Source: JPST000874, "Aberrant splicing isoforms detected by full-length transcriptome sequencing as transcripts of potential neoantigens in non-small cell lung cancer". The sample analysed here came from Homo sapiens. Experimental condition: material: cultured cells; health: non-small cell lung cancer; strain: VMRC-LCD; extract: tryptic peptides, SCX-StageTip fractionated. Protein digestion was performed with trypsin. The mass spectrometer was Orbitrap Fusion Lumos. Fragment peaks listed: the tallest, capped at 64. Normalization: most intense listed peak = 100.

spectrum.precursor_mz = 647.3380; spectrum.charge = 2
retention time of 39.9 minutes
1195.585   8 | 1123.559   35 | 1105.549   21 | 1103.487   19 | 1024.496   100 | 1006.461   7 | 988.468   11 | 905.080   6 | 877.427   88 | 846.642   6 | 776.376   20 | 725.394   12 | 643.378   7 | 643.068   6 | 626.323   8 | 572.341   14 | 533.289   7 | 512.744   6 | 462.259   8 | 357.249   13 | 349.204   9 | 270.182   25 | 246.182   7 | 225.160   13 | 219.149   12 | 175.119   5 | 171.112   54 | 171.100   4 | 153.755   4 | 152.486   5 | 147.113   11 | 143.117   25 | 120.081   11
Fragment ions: 120.081 F immonium | 143.117 a2+ | 147.113 y1+ | 171.112 b2+ | 246.182 y2+ | 270.182 b3+ | 462.259 y4+ | 512.744 y9++ | 533.289 y5+ | 776.376 y7+ | 877.427 y8+ | 1024.496 y9+ | 1105.549 y10-H2O+ | 1123.559 y10+
Top candidate: VAVFTENASEVK - 0.99
Mods: none | Calculated monoisotopic mass: 1292.6612 Da | Cleavages seen: 8 of 11 | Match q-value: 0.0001 | Residues whose order the peaks leave open: V1-A2, E6-N7, S9-E10